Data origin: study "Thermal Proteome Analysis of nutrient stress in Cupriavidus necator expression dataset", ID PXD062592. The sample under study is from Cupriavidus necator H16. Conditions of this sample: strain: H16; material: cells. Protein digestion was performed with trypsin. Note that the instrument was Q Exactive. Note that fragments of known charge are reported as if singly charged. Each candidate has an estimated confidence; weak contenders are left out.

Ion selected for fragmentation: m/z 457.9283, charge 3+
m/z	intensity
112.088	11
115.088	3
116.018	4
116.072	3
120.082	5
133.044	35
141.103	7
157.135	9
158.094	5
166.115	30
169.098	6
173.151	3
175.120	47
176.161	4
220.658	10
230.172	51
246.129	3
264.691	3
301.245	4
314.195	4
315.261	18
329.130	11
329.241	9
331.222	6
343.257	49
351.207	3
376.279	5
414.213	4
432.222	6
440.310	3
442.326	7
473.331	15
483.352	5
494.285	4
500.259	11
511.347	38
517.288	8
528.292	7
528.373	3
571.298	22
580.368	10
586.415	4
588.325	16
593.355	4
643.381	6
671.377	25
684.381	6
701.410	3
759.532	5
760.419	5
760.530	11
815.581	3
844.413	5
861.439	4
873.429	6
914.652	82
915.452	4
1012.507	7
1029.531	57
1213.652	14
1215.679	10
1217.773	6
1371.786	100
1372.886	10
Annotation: {"y1 +R": 175.120, "y2 +R": 331.222, "y2++": 166.115, "y3++ +C(+57.02)": 246.129, "y6 +QLE": 861.439, "y8 +PA": 1029.531, "b1 +(+229.16)-I": 343.257, "b2 +P": 440.310, "b3 +A": 511.347, "y1-NH3": 158.094, "y2-NH3": 314.195, "y6-NH3": 844.413, "y7-NH3": 915.452, "y8-NH3": 1012.507, "a1": 315.261, "a3": 483.352, "p": 1371.786, "imm. R-NH3": 112.088, "imm. C(cam)": 133.044, "cleaved tag": 230.172}
Match: (+229.16)-IPAQLEC(+57.02)RR (toss-up, 60%) / (+229.16)-IPQALEC(+57.02)RR (long shot, 15%)
These differ by one swap of neighbours.